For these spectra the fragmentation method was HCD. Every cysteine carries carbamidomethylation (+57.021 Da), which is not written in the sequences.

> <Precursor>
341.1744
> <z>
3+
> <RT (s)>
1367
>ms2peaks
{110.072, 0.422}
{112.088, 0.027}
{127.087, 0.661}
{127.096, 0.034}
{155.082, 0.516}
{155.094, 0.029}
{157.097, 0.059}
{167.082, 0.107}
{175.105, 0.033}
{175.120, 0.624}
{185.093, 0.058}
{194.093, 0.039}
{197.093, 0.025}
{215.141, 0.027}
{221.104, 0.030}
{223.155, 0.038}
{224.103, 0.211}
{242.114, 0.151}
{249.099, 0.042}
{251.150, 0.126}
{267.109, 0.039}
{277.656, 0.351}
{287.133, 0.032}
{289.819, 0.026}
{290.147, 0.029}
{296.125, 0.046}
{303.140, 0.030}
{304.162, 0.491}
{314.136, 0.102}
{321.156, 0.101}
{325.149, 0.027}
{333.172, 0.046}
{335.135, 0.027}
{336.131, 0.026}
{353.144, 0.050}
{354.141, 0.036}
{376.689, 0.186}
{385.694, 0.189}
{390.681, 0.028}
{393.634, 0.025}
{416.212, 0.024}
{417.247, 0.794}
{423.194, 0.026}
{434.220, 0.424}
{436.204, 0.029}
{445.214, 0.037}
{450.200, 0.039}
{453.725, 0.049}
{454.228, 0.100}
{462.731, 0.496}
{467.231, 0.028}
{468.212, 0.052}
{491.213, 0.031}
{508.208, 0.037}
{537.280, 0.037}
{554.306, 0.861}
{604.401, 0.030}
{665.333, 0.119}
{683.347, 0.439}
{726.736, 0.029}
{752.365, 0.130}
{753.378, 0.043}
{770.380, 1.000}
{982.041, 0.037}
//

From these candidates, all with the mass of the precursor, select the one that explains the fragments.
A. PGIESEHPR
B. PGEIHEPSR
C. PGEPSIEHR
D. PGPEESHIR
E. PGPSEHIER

E

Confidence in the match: firm
Labelled peaks: 175.120 y1 +R; 304.162 y2 +E; 417.247 y3 +I; 554.306 y4 +H; 277.656 y4++; 683.347 y5 +E; 770.380 y6 +S; 385.694 y6++; 434.220 y7++ +P; 289.819 y7+++; 462.731 y8++ +G; 155.082 b2 +PG; 468.212 b5 +PSE; 303.140 b6++ +H; 287.133 y2-NH3; 537.280 y4-NH3; 665.333 y5-H2O; 333.172 y5-H2O++; 752.365 y6-H2O; 376.689 y6-H2O++; 453.725 y8-H2O++; 321.156 b4-H2O; 450.200 b5-H2O; 127.087 a2; 157.097 int(PS-CO); 167.082 int(PS-H2O); 185.093 int(PS); 223.155 int(HI-CO); 224.103 int(GPS-H2O); 242.114 int(GPS); 249.099 int(EH-H2O); 251.150 int(HI); 267.109 int(EH); 296.125 int(PSE-H2O); 314.136 int(PSE); 336.131 int(SEH-H2O); 354.141 int(SEH); 110.072 imm. H; 112.088 imm. R-NH3